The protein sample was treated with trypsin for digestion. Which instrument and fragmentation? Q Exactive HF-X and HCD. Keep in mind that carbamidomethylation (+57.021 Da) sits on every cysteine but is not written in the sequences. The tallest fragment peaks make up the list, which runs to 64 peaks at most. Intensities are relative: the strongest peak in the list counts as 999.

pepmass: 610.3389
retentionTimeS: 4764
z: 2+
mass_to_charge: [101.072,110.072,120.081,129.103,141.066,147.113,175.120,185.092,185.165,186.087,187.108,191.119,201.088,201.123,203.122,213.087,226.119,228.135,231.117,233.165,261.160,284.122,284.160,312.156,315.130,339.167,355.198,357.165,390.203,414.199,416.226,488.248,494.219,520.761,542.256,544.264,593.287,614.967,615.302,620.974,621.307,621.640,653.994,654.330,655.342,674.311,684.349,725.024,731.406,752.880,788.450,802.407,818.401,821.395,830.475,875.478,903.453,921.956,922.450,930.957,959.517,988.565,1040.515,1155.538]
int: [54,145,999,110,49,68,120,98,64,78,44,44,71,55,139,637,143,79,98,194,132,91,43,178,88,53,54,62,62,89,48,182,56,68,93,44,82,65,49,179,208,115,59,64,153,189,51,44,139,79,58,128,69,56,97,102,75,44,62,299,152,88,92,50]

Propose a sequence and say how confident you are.
LFEVTTLSGPR (confident)

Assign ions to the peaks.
{"Imm-F": 120.08, "y1": 175.12, "a2": 233.17, "b2": 261.16, "LSGP internal": 355.20, "b3": 390.20, "y4": 416.23, "y7": 731.41, "y8": 830.48, "y9": 959.52}
Likely also present: GGAEVQIFAPDVPQMHVIDHTKGEPSER (5+), giving b3 186.09, b4 315.13, b5 414.20, y4 488.25, b6 542.26, b7 655.34, y6 674.31, b8 802.41, y8 903.45, y9 1040.52, y10 1155.54